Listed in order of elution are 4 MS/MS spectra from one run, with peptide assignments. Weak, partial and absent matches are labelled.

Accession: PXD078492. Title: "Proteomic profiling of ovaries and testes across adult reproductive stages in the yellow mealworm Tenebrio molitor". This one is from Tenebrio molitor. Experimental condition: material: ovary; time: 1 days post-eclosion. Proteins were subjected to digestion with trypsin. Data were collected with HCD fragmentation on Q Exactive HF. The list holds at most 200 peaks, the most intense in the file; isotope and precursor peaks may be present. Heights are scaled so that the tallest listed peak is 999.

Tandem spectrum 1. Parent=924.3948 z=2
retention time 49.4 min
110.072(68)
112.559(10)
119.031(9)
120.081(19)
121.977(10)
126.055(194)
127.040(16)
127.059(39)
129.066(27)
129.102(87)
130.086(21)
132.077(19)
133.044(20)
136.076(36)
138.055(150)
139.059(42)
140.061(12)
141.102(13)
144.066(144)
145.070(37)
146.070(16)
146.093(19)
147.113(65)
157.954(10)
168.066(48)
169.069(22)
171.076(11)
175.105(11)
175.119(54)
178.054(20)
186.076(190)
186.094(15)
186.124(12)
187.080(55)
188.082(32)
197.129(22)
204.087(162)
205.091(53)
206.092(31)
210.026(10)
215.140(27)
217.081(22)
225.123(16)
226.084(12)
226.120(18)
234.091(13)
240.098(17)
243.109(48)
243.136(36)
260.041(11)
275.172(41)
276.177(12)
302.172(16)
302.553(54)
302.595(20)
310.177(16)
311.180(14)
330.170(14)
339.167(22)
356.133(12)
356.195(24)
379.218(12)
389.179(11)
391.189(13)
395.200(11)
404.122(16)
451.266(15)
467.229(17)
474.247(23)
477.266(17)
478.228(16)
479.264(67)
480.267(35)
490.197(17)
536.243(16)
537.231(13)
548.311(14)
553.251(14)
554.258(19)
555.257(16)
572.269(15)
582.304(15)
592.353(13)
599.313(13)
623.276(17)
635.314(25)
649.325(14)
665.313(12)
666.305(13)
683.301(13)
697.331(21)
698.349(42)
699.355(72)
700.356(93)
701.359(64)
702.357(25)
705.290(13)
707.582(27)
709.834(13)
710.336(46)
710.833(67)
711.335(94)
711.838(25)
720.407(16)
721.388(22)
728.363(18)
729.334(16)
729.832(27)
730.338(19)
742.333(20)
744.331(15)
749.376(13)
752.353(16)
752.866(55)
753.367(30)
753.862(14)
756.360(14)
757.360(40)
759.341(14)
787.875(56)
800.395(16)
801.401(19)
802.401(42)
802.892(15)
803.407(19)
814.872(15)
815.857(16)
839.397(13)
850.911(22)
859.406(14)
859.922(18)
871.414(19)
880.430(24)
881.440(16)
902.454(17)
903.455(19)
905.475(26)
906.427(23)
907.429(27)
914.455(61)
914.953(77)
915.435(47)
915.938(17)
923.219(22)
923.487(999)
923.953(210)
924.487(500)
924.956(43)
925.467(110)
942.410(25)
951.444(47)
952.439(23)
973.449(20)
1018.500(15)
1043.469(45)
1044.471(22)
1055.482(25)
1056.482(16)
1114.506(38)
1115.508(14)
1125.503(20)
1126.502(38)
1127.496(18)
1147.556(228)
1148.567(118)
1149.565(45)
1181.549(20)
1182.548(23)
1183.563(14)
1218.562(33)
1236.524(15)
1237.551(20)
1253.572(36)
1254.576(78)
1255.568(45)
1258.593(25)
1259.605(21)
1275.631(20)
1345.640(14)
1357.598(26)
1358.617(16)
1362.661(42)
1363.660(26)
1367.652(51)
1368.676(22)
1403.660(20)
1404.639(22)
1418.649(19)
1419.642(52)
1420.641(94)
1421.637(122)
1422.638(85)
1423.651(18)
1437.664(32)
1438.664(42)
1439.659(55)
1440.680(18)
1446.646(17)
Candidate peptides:
1. TDIC[Carbamidomethyl]DQATAEC[Carbamidomethyl]FC[Carbamidomethyl]KK at M+1, probability 75%
Assignments:
| m/z | ion |
|---|---|
| 147.11 | y1 |
| 582.30 | y4 |
| 742.33 | y5 |
| 942.41 | y7 |
| 1043.47 | y8 |
| 1114.51 | y9 |
| 1357.60 | y11 |
| 815.86 | y13^2 |
| 217.08 | b2 |
| 330.17 | b3 |
| 490.20 | b4 |
| 129.10 | y1-H2O |
| 130.09 | y1-NH3 |
| 302.17 | a3 |
| 120.08 | imm F |
| 133.04 | imm C(cam) |
| 1044.47 | y8+i |
| 1115.51 | y9+i |

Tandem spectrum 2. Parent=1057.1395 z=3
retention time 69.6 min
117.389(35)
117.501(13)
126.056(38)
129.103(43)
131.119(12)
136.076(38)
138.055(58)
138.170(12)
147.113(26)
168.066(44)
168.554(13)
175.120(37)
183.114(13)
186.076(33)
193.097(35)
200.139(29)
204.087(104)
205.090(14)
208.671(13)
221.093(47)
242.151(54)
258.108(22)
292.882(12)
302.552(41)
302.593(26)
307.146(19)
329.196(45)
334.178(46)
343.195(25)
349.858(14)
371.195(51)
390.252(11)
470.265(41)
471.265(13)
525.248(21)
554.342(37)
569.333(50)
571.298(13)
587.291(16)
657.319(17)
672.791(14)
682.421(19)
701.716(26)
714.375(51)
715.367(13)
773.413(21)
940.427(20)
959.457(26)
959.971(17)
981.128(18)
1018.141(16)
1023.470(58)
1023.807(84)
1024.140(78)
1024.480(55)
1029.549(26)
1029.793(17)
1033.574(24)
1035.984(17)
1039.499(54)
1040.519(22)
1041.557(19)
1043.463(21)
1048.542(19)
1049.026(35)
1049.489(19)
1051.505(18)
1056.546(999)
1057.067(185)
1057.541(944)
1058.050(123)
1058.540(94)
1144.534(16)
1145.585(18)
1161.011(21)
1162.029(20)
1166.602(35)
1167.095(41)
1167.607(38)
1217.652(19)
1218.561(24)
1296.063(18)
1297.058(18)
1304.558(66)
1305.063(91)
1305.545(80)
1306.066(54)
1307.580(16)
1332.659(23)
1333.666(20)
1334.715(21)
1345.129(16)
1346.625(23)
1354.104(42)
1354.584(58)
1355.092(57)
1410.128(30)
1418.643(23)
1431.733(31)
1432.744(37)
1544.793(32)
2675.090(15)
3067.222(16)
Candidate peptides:
1. GYIQVGDDC[Carbamidomethyl]QDINEC[Carbamidomethyl]KEDTTIC[Carbamidomethyl]PKPGR at M+1, probability 90%
Mods: carbamidomethylation on C9, carbamidomethylation on C15 and carbamidomethylation on C22
Bond coverage: 11 of 26
Organism: Tenebrio molitor
Assignments:
| m/z | ion |
|---|---|
| 175.12 | y1 |
| 329.20 | y3 |
| 554.34 | y5 |
| 714.38 | y6 |
| 1029.55 | y9 |
| 959.46 | y16^2 |
| 1161.01 | y19^2 |
| 1304.56 | y22^2 |
| 1354.10 | y23^2 |
| 221.09 | b2 |
| 334.18 | b3 |
| 1296.06 | y22-NH3^2 |
| 193.10 | a2 |
| 136.08 | imm Y |
| 1305.06 | y22^2+i |

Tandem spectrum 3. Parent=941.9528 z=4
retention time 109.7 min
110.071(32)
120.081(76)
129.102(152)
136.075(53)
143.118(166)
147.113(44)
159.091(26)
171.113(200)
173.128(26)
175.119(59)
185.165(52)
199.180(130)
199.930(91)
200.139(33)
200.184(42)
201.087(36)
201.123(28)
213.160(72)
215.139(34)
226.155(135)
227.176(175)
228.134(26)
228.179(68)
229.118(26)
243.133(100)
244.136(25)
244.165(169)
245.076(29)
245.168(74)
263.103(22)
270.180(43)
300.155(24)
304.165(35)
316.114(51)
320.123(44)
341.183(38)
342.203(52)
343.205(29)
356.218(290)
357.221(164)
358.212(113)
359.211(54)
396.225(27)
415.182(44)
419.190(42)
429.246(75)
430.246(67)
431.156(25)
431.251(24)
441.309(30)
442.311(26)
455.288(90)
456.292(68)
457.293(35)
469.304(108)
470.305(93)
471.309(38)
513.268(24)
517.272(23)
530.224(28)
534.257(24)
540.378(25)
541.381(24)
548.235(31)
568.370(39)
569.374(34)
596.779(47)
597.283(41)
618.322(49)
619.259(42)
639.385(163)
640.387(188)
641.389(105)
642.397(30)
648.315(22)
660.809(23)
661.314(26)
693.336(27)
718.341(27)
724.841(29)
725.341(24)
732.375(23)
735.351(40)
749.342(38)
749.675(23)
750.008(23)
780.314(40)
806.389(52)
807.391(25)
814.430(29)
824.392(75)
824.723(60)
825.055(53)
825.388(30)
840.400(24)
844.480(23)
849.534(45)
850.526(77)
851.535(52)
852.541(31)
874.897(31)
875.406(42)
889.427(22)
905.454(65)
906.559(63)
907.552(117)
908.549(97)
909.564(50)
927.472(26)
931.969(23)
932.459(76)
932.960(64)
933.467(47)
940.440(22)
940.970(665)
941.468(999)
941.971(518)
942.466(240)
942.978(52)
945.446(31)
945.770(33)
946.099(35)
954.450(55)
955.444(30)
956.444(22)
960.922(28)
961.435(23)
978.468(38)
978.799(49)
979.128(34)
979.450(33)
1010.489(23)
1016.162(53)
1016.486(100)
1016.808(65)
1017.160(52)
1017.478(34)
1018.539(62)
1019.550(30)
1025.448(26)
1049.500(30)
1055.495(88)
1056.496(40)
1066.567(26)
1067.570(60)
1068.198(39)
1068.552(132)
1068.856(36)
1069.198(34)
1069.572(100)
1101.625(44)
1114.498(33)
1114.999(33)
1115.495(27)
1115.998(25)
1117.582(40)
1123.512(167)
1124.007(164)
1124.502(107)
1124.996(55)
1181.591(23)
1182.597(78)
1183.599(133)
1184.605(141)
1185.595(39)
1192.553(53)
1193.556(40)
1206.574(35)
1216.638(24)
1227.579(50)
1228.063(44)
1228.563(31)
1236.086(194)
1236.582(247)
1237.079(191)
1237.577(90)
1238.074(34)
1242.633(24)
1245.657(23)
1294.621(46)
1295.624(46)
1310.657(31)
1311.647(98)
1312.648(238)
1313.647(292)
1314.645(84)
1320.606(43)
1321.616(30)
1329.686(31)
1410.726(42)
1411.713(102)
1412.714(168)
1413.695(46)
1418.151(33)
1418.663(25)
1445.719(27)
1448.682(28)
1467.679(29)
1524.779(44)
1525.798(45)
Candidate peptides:
1. VAEDFGVIVTFDPKPVEGDWNGAGAHTNFSTQAMR at M+1, probability 90%
Mods: none
Bond coverage: 20 of 34
Organism: Tenebrio molitor
Assignments:
| m/z | ion |
|---|---|
| 175.12 | y1 |
| 693.34 | y6 |
| 840.40 | y7 |
| 954.45 | y8 |
| 1055.50 | y9 |
| 1192.55 | y10 |
| 596.78 | y10^2 |
| 1320.61 | y12 |
| 660.81 | y12^2 |
| 1448.68 | y14 |
| 724.84 | y14^2 |
| 874.90 | y16^2 |
| 960.92 | y18^2 |
| 1025.45 | y19^2 |
| 1123.51 | y21^2 |
| 749.34 | y21^3 |
| 1236.09 | y23^2 |
| 824.39 | y23^3 |
| 945.45 | y26^3 |
| 978.47 | y27^3 |
| 1016.16 | y28^3 |
| 1068.20 | y30^3 |
| 171.11 | b2 |
| 300.16 | b3 |
| 415.18 | b4 |
| 718.34 | b7 |
| 1114.50 | y21-H2O^2 |
| 1227.58 | y23-NH3^2 |
| 143.12 | a2 |
| 270.18 | internal GVI |
| 304.17 | internal FGV |
| 316.11 | internal AED |
| 320.12 | internal DFG |
| 341.18 | internal DPK |
| 419.19 | internal DFGV |
| 110.07 | imm H |
| 120.08 | imm F |
| 159.09 | imm W |
| 597.28 | y10^2+i |
| 661.31 | y12^2+i |
| 725.34 | y14^2+i |
| 749.68 | y21^3+i |
| 750.01 | y21^3+2i |
| 824.72 | y23^3+i |
| 825.06 | y23^3+2i |
| 825.39 | y23^3+3i |
| 875.41 | y16^2+i |
| 978.80 | y27^3+i |
| 979.13 | y27^3+2i |
| 1056.50 | y9+i |
| 1115.00 | y21-H2O^2+i |
| 1115.50 | y21-H2O^2+2i |
| 1116.00 | y21-H2O^2+3i |
| 1124.01 | y21^2+i |
| 1124.50 | y21^2+2i |
| 1125.00 | y21^2+3i |
| 1193.56 | y10+i |
| 1236.58 | y23^2+i |
| 1237.08 | y23^2+2i |
| 1237.58 | y23^2+3i |
| 1321.62 | y12+i |

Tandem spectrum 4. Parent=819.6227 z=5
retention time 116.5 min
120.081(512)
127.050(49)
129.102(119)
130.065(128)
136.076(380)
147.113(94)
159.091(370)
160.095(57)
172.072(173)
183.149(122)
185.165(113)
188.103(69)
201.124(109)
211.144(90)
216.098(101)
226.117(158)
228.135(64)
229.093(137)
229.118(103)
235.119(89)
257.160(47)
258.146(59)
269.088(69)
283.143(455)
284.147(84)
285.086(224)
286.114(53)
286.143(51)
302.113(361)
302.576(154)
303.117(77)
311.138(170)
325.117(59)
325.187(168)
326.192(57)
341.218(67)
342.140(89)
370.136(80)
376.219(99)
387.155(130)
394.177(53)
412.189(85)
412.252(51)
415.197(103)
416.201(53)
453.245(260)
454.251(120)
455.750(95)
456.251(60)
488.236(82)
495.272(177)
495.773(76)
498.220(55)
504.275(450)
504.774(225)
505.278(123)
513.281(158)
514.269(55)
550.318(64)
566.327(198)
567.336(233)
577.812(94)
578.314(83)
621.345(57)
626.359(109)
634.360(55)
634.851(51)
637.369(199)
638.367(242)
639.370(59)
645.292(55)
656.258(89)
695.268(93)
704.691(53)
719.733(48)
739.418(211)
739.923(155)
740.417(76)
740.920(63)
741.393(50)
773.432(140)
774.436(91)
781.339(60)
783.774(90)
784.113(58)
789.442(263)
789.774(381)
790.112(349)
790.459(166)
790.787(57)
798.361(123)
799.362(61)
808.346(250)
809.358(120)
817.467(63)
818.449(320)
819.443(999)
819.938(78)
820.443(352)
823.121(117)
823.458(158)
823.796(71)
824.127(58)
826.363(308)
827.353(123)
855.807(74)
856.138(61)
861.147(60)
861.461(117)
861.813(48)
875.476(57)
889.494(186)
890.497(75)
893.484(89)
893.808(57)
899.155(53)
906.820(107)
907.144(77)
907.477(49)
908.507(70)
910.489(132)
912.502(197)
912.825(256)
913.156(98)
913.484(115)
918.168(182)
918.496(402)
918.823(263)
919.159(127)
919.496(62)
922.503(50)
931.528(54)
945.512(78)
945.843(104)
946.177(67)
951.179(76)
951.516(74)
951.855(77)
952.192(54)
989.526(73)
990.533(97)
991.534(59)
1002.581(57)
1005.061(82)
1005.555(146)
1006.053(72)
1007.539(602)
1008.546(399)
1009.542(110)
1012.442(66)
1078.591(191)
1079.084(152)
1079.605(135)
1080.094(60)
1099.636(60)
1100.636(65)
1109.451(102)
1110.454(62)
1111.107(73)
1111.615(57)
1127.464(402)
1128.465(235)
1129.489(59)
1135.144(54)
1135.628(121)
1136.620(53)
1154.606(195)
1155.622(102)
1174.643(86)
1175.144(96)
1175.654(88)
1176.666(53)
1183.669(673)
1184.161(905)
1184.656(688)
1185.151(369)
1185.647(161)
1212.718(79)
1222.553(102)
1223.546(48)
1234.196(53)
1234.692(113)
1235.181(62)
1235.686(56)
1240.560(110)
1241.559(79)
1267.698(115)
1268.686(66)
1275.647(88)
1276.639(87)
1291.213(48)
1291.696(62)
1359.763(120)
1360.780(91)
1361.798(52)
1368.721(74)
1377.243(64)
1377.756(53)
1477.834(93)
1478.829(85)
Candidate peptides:
1. FYTEDGIWDLVGNN[Deamidated]TPIFFIRDPILFPHFIHTQK at M+2, probability 70%
2. FYTEDGIWDLVGN[Deamidated]NTPIFFIRDPILFPHFIHTQK at M+2, probability 15%
Organism: Tenebrio molitor
Assignments, assuming the first:
| m/z | ion |
|---|---|
| 147.11 | y1 |
| 376.22 | y3 |
| 513.28 | y4 |
| 626.36 | y5 |
| 773.43 | y6 |
| 910.49 | y7 |
| 455.75 | y7^2 |
| 1007.54 | y8 |
| 504.28 | y8^2 |
| 1154.61 | y9 |
| 577.81 | y9^2 |
| 1267.70 | y10 |
| 634.36 | y10^2 |
| 1477.83 | y12 |
| 739.42 | y12^2 |
| 931.53 | y15^2 |
| 621.35 | y15^3 |
| 1005.06 | y16^2 |
| 1078.59 | y17^2 |
| 1135.14 | y18^2 |
| 1183.67 | y19^2 |
| 789.44 | y19^3 |
| 1234.20 | y20^2 |
| 823.12 | y20^3 |
| 1291.70 | y21^2 |
| 861.46 | y21^3 |
| 1377.24 | y23^2 |
| 918.50 | y23^3 |
| 311.14 | b2 |
| 412.19 | b3 |
| 656.26 | b5 |
| 826.36 | b7 |
| 1012.44 | b8 |
| 1127.46 | b9 |
| 1240.56 | b10 |
| 129.10 | y1-H2O |
| 257.16 | y2-H2O |
| 258.15 | y2-NH3 |
| 495.27 | y4-H2O |
| 989.53 | y8-H2O |
| 990.53 | y8-NH3 |
| 922.50 | y15-H2O^2 |
| 1174.64 | y19-H2O^2 |
| 1368.72 | y23-NH3^2 |
| 394.18 | b3-H2O |
| 695.27 | b6-H2O |
| 808.35 | b7-H2O |
| 1109.45 | b9-H2O |
| 1222.55 | b10-H2O |
| 283.14 | a2 |
| 172.07 | internal GN |
| 183.15 | internal PI-CO |
| 201.12 | internal DL-CO |
| 211.14 | internal PI |
| 229.12 | internal DL |
| 235.12 | internal PH |
| 302.11 | internal WD |
| 415.20 | internal IWD |
| 505.28 | internal PIFF |
| 514.27 | internal WDLV |
| 120.08 | imm F |
| 136.08 | imm Y |
| 159.09 | imm W |
| 160.10 | imm W+i |
| 284.15 | a2+i |
| 303.12 | internal WD+i |
| 416.20 | internal IWD+i |
| 456.25 | y7^2+i |
| 504.77 | y8^2+i |
| 578.31 | y9^2+i |
| 739.92 | y12^2+i |
| 774.44 | y6+i |
| 789.77 | y19^3+i |
| 790.11 | y19^3+2i |
| 823.46 | y20^3+i |
| 823.80 | y20^3+2i |
| 824.13 | y20^3+3i |
| 918.82 | y23^3+i |
| 919.16 | y23^3+2i |
| 919.50 | y23^3+3i |
| 991.53 | y8-NH3+i |
| 1005.56 | y16^2+i |
| 1006.05 | y16^2+2i |
| 1008.55 | y8+i |
| 1009.54 | y8+2i |
| 1079.08 | y17^2+i |
| 1110.45 | b9-H2O+i |
| 1128.47 | b9+i |
| 1175.14 | y19-H2O^2+i |
| 1175.65 | y19-H2O^2+2i |
| 1184.16 | y19^2+i |
| 1184.66 | y19^2+2i |
| 1185.15 | y19^2+3i |
| 1223.55 | b10-H2O+i |
| 1234.69 | y20^2+i |
| 1241.56 | b10+i |
| 1377.76 | y23^2+i |
| 1478.83 | y12+i |